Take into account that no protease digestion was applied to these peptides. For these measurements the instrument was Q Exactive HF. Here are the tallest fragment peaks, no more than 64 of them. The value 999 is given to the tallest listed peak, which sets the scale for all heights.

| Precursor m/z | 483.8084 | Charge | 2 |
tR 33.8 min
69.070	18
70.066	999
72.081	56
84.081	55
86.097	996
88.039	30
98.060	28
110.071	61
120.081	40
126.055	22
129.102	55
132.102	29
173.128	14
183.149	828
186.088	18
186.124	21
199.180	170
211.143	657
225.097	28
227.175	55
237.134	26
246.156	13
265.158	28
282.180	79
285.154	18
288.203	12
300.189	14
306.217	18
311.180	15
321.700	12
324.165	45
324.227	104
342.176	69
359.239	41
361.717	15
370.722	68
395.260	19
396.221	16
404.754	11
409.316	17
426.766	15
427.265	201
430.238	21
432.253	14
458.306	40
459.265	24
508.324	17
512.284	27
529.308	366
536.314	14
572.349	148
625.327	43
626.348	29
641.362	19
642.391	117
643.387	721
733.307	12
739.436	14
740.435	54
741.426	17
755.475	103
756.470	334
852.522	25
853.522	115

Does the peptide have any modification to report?
No, none to report.

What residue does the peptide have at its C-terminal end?
Residue: leucine or isoleucine (L/I).

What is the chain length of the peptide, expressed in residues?
Residues: 9.

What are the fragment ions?
132.102 = y1 +I, 288.203 = y2 +R, 359.239 = y3 +A, 458.306 = y4 +V, 572.349 = y5 +N, 643.387 = y6 +A, 756.470 = y7 +I, 853.522 = y8 +P, 427.265 = y8^2+, 211.143 = b2 +LP, 324.227 = b3 +I, 395.260 = b4 +A, 739.436 = y7-NH3, 306.217 = b3-H2O, 183.149 = a2, 186.088 = internal AN, 282.180 = internal PIA, 285.154 = internal ANV, 396.221 = internal PIAN, 70.066 = P immonium, 72.081 = V immonium, 86.097 = L/I immonium

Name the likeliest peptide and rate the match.
1) LPIANVARI	0.99

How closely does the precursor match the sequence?
The error is 0.0 ppm relative to the theoretical m/z of 483.8084.

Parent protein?
Nuclear transcription factor Y subunit beta (NFYB, P25208), residues 59 to 67.